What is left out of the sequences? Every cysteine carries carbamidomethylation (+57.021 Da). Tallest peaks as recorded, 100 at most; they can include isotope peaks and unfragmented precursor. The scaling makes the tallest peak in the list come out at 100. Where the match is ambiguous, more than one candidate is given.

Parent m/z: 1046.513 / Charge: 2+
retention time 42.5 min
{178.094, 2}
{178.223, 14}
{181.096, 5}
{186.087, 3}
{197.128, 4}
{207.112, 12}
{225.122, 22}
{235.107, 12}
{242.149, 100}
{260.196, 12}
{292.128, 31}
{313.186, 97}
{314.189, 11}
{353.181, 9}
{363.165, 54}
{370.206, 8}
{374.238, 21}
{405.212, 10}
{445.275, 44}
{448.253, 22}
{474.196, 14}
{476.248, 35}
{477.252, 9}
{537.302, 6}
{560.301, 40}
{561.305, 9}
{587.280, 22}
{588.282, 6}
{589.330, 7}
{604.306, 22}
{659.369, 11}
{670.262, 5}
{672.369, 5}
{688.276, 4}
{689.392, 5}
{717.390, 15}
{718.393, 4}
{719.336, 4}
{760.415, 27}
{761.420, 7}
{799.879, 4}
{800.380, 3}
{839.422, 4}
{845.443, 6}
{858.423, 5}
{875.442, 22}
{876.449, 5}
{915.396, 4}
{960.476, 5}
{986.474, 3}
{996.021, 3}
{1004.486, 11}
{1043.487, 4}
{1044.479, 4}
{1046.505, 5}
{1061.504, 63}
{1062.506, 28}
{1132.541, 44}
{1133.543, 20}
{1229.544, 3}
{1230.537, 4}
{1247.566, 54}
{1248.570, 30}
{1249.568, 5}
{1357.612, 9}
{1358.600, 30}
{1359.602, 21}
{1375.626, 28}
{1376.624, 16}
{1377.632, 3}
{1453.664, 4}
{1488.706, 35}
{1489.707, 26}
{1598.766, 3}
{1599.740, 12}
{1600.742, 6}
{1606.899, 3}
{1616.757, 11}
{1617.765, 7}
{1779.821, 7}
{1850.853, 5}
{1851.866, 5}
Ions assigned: 260.196 = y2+ +LK; 374.238 = y3+ +N; 445.275 = y4+ +A; 560.301 = y5+ +D; 659.369 = y6+ +V; 760.415 = y7+ +T; 875.442 = y8+ +D; 1004.486 = y9+ +E; 1061.504 = y10+ +G; 1132.541 = y11+ +A; 1247.566 = y12+ +D; 1375.626 = y13+ +Q; 1488.706 = y14+ +L; 1616.757 = y15+ +Q; 1779.821 = y16+ +Y; 1850.853 = y17+ +A; 242.149 = b2+ +LQ; 313.186 = b3+ +A; 476.248 = b4+ +Y; 604.306 = b5+ +Q; 717.390 = b6+ +L; 845.443 = b7+ +Q; 960.476 = b8+ +D; 858.423 = y8-NH3+; 986.474 = y9-H2O+; 1043.487 = y10-H2O+; 1044.479 = y10-NH3+; 1230.537 = y12-NH3+; 1357.612 = y13-H2O+; 1358.600 = y13-NH3+; 1598.766 = y15-H2O+; 1599.740 = y15-NH3+; 799.879 = y15-H2O++; 225.122 = b2-NH3+; 587.280 = b5-NH3+; 448.253 = a4+; 689.392 = a6+; 1046.505 = precursor++; 186.087 = int AN; 207.112 = int AY-CO; 235.107 = int AY; 292.128 = int YQ; 363.165 = int QAY; 370.206 = int QLQ; 405.212 = int YQL; 314.189 = b3+ isotope; 477.252 = b4+ isotope; 561.305 = y5+ isotope; 588.282 = b5-NH3+ isotope; 718.393 = b6+ isotope; 761.420 = y7+ isotope; 800.380 = y15-H2O++ isotope; 876.449 = y8+ isotope; 1062.506 = y10+ isotope; 1133.543 = y11+ isotope; 1248.570 = y12+ isotope; 1249.568 = y12+ 2nd isotope; 1359.602 = y13-NH3+ isotope; 1376.624 = y13+ isotope; 1377.632 = y13+ 2nd isotope; 1489.707 = y14+ isotope; 1600.742 = y15-NH3+ isotope; 1617.765 = y15+ isotope; 1851.866 = y17+ isotope
Possible peptides:
#1 LQAYQLQDAGEDTVDANLK - 99%
Modified residues: none
Chemical formula: C89H142N24O34
Monoisotopic mass: 2091.0120 Da
Intensity explained: 92%
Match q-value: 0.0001
Precursor neutral mass: 2091.011 Da
Residues the ladder does not order: L1-Q2, L18-K19

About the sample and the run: The origin of the sample is Mycolicibacterium smegmatis. Recorded for this sample: material: cells; genotype: ApeB-FLAG; treatment: anhydrotetracycline induction; dose: 10 ng/mL anhydrotetracycline; time: stationary phase (24 h); medium: Middlebrook 7H9 with 0.2% glycerol and 0.05% Tween 80; extract: anti-FLAG immunoprecipitation eluate. Digest: trypsin. The spectra come from Orbitrap Fusion Lumos, and fragmentation was by HCD.